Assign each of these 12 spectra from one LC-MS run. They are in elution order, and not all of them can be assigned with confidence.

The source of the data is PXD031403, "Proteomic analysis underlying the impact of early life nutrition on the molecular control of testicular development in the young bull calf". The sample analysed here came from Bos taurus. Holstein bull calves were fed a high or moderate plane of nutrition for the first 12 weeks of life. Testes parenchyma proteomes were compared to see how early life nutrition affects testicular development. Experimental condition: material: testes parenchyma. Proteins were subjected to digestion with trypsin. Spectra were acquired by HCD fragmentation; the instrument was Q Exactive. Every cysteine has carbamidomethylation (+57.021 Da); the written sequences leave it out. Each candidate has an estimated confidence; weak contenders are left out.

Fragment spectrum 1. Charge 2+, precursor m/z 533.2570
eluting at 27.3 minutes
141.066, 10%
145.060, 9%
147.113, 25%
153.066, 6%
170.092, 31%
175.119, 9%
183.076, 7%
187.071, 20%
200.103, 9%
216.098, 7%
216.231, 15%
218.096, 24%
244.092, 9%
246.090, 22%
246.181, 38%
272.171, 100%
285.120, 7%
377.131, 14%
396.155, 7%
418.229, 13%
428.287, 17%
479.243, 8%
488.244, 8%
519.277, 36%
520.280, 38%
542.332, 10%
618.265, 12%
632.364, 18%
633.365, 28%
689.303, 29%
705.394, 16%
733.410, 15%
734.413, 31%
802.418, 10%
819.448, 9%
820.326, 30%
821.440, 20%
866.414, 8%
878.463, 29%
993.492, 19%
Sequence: AQNDVM[Oxidation]IMK
Est. probability: 50%
Close rivals: AQNDVMIM[Oxidation]K (40%)
Explained peaks, taking the likeliest candidate:
mz,ion
147.113,y1+
802.418,y7-CH4SO+
200.103,b2+
866.414,y7+
183.076,b2-NH3+

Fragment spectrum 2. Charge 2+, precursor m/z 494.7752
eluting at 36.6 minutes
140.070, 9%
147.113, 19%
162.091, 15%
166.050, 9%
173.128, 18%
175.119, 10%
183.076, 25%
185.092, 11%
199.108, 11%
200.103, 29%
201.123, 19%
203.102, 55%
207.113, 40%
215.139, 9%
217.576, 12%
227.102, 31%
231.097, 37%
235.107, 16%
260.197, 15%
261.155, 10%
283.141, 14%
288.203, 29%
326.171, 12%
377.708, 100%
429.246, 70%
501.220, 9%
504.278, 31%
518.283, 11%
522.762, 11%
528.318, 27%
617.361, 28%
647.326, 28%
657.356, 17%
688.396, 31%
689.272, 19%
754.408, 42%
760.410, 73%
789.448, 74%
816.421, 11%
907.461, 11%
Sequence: AQTAISELR
Est. probability: 99%
Precursor mass error: +0.9 ppm
Explained peaks:
mz,ion
789.448,y7+
504.278,y4+
688.396,y6+
200.103,b2+
288.203,y2+
617.361,y5+
183.076,b2-NH3+
283.141,b3-H2O+
175.119,y1+

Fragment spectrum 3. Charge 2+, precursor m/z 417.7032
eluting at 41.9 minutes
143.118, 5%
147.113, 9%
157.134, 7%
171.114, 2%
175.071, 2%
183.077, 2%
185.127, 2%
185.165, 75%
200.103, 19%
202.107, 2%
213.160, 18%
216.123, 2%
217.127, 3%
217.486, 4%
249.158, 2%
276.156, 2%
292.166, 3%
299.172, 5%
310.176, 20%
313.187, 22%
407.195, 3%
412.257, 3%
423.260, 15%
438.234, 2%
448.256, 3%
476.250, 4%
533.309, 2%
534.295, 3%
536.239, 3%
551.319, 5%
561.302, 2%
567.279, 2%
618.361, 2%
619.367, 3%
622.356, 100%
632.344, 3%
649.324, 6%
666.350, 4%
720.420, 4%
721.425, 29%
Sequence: QGIEMEK
Est. probability: 90%
Precursor mass error: -4.1 ppm
Explained peaks:
mz,ion
147.113,y1+
649.324,y5+
299.172,b3+
407.195,y3+
536.239,y4+
276.156,y2+

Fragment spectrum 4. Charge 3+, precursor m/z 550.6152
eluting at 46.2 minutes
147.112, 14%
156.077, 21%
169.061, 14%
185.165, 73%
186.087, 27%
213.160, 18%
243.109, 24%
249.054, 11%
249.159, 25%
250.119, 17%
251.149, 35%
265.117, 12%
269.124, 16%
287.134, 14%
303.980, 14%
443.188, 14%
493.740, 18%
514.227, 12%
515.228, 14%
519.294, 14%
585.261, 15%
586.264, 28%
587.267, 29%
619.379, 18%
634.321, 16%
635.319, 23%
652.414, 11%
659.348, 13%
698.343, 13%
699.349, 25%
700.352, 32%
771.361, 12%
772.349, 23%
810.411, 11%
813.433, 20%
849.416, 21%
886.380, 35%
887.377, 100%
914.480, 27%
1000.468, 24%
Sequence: unidentified
Part of the spectrum fits: GQTLLAAAESH (2+), giving y1+ 156.077, b2+ 186.087, y2+ 243.109, b3+ 287.134, y4+ 443.188, y5+ 514.227, y6+ 585.261, y7+ 698.343

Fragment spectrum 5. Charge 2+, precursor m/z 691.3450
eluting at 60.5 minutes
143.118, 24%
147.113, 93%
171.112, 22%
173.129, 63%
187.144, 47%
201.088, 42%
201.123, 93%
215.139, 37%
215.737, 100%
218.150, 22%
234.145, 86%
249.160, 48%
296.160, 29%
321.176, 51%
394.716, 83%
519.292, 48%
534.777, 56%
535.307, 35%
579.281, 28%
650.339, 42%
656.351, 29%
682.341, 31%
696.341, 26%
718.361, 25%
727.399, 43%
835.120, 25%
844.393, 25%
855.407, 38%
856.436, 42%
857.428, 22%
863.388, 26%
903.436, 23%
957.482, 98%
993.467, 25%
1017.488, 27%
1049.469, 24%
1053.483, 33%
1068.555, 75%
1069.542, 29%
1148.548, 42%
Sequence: [Gln->pyro-Glu]-QLAETEAHWVSK
Est. probability: 90%
Precursor mass error: +5.8 ppm
Explained peaks:
mz,ion
957.482,y8+
147.113,y1+
234.145,y2+
519.292,y4+
727.399,y6+
856.436,y7+
1148.548,b10+
682.341,prec-H2O++
656.351,y5+
296.160,b3+
579.281,y10++
863.388,b8+
1049.469,b9+

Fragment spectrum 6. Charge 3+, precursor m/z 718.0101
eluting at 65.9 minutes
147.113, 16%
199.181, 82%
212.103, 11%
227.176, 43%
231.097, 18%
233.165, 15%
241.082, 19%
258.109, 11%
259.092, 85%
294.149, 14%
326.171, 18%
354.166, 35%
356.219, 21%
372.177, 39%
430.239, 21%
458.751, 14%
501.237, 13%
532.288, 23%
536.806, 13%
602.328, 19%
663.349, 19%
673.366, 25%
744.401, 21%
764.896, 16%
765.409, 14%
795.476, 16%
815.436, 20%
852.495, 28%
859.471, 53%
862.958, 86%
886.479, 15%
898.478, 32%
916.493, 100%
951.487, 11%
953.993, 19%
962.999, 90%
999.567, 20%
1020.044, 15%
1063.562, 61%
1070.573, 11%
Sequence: GEAFSGFSSPNPSAAAAAQEVR isolated at M+1
Est. probability: 60%
Close rivals: M[Oxidation]FPTGFSSPNPSAAAAAQEVR (30%)
Explained peaks, taking the likeliest candidate:
mz,ion
673.366,y6+
744.401,y7+
815.436,y8+
602.328,y5+
886.479,y9+
258.109,b3+
1070.573,y11+
Likely also present: EEIFGPVQQIM[Oxidation]K (2+), giving y1+ 147.113, b2+ 259.092, y2+ 294.149, b3+ 372.177, y5+ 663.349, y7+ 859.471, y8+ 916.493, y9+ 1063.562

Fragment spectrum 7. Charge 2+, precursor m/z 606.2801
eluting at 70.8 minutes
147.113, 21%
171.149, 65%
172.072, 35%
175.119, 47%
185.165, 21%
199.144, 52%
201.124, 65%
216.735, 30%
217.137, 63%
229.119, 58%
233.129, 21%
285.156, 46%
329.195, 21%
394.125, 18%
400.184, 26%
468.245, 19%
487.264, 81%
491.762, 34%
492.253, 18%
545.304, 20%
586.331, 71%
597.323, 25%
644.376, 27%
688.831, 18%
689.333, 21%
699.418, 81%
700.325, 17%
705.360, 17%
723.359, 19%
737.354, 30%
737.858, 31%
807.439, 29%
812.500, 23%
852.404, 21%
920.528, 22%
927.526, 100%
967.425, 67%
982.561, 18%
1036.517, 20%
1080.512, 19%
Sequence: MLDESFQWR
Est. probability: 99%
Precursor mass error: +1.3 ppm
Explained peaks:
mz,ion
967.425,y7+
217.137,a2+
175.119,y1+
852.404,y6+
723.359,y5+
1080.512,y8+
Likely also present: NGIDILVGTPGR (2+), giving b2+ 172.072, b3+ 285.156, y3+ 329.195, b4+ 400.184, y5+ 487.264, y6+ 586.331, y7+ 699.418, y8+ 812.500, y9+ 927.526

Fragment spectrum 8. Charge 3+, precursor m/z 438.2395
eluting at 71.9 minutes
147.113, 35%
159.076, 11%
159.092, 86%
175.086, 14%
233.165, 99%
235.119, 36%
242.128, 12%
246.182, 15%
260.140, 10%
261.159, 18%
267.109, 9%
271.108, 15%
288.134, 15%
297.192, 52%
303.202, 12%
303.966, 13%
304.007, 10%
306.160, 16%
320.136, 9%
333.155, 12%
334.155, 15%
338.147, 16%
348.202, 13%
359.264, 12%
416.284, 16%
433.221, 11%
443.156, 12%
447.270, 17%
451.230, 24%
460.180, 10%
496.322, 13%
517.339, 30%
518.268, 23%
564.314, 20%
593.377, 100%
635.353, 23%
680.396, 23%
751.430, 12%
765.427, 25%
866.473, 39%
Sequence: LFWTGDPHLVK
Est. probability: 99%
Precursor mass error: -0.7 ppm
Explained peaks:
mz,ion
593.377,y5+
233.165,a2+
159.092,imm(W)
297.192,y5++
866.473,y8+
235.119,int(PH)
147.113,y1+
765.427,y7+
518.268,y9-NH3++
261.159,b2+
447.270,int(PHLV)
306.160,int(FW-CO)
288.134,int(WT)
334.155,int(FW)
246.182,y2+
496.322,y4+
348.202,int(PHL)
359.264,y3+
159.076,int(TG)
460.180,int(WTGD)
260.140,int(WT-CO)
Likely also present: EHALLAYTLGVK (3+), giving b2+ 267.109, y3+ 303.202, b3+ 338.147, y4+ 416.284, b4+ 451.230, b5+ 564.314, b6+ 635.353, y6+ 680.396, y7+ 751.430

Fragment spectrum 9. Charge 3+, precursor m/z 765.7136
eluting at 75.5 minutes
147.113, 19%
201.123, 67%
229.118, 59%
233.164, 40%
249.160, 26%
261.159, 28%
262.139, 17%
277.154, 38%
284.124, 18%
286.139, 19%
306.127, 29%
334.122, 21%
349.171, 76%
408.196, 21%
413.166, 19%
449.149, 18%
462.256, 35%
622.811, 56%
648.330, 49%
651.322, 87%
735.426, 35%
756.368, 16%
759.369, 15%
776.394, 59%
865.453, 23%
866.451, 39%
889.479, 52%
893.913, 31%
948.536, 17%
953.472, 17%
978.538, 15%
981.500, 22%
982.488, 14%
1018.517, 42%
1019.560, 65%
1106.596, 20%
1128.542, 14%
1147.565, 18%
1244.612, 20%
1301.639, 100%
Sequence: M[Oxidation]WDLNSNQAIQIAQHDAPVK
Est. probability: 90%
Precursor mass error: +3.3 ppm
Explained peaks:
mz,ion
306.127,a2+
865.453,y8+
981.500,y18++
334.122,b2+
1106.596,y10+
147.113,y1+
449.149,b3+
978.538,y9+
Likely also present: VEGPEEIQWLSDK (2+), giving b2+ 229.118, y2+ 262.139, b3+ 286.139, y3+ 349.171, y4+ 462.256, y6+ 776.394, y7+ 889.479, y8+ 1018.517, y9+ 1147.565, y10+ 1244.612, y11+ 1301.639

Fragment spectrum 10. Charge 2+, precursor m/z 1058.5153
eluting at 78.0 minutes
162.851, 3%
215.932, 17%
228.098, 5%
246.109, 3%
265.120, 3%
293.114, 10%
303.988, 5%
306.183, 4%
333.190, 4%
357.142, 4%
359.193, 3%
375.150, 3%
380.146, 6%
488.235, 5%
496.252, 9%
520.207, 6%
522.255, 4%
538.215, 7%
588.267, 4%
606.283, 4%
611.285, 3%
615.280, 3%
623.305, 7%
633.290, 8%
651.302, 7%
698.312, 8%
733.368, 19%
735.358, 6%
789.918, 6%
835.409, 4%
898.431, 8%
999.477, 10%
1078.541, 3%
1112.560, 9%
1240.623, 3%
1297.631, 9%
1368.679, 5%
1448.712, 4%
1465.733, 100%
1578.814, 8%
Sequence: YESSALPAGQLTSLSDYASR
Est. probability: 99%
Precursor mass error: +1.9 ppm
Explained peaks:
mz,ion
1465.733,y14+
733.368,y14++
293.114,b2+
999.477,y9+
496.252,y4+
1112.560,y10+
1297.631,y12+
1578.814,y15+
633.290,b6-H2O+
898.431,y8+
698.312,y6+
623.305,a6+
651.302,b6+
538.215,b5+
380.146,b3+
520.207,b5-H2O+
789.918,y15++
228.098,int(SSA-H2O)
1368.679,y13+
1448.712,y14-NH3+
333.190,y3+
246.109,int(SSA)
359.193,int(SSAL)
375.150,int(ESSA)
611.285,y5+
1240.623,y11+
265.120,a2+

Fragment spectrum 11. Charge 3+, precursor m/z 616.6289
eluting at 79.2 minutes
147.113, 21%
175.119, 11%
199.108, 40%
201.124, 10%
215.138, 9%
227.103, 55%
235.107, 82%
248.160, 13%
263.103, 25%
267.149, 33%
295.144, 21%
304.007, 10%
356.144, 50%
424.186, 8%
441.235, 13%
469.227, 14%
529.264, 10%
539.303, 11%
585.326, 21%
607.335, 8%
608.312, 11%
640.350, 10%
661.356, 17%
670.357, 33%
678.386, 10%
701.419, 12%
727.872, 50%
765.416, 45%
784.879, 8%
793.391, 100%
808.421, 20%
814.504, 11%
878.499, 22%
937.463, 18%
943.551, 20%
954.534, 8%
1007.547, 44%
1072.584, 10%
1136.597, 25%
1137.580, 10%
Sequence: DFMDSVREEVTHQVR
Est. probability: 90%
Precursor mass error: +0.9 ppm
Explained peaks:
mz,ion
793.391,y13++
235.107,a2+
727.872,y12++
670.357,y11++
263.103,b2+
661.356,y11-H2O++
539.303,y4+
175.119,y1+
529.264,y13+++
640.350,y5+
784.879,y13-NH3++

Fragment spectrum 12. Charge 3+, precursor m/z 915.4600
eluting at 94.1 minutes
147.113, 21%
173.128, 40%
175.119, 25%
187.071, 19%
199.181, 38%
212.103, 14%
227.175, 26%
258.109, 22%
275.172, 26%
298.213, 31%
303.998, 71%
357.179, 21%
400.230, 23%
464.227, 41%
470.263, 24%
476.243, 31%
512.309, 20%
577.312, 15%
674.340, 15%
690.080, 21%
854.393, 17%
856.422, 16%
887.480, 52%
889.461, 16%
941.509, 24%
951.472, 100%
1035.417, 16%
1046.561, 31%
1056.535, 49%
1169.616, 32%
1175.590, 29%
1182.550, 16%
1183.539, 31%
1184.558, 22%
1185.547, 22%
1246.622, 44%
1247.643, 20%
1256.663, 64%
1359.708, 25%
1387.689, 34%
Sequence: no reliable match
Part of the spectrum fits: GEADAMSLDGGYLYIAGK (2+), giving y1+ 147.113, b2+ 187.071, b3+ 258.109, y3+ 275.172, y9+ 941.509, y10+ 1056.535, y11+ 1169.616, y13+ 1387.689